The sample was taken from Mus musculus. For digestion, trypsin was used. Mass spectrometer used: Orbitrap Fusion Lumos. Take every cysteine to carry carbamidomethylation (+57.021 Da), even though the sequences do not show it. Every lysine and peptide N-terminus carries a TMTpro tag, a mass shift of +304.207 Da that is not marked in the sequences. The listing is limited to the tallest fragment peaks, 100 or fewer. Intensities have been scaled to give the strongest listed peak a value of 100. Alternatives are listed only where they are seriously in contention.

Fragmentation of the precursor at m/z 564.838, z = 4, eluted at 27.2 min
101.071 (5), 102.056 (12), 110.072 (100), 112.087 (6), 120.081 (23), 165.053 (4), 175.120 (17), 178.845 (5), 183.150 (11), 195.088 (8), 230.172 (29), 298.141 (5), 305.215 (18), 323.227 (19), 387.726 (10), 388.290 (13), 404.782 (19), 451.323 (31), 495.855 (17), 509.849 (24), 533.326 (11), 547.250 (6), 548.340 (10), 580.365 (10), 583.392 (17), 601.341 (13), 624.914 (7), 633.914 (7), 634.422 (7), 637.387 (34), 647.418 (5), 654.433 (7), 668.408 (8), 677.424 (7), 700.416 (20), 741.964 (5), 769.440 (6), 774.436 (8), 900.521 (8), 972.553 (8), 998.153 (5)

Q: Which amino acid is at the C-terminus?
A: Lysine, i.e. K.

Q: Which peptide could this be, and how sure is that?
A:
#1 KAPIFTSEHGEK: 0.99

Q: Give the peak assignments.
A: immonium E = 102.056, immonium H = 110.072, immonium F = 120.081, int. HG = 195.088, tag ion = 305.215, y(4)^2+ = 387.726, b(2)^2+ = 404.782, y(1) = 451.323, b(4)^2+ = 509.849, y(2) = 580.365, b(5)^2+ = 583.392, b(6)^2+ = 633.914, y(3) = 637.387, b(7)-H2O^2+ = 668.408, b(7)^2+ = 677.424, y(4) = 774.436

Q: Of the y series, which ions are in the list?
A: y1, y2, y3 and y4.

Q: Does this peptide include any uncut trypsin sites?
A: The missed-cleavage count is 1, with no cut after K1.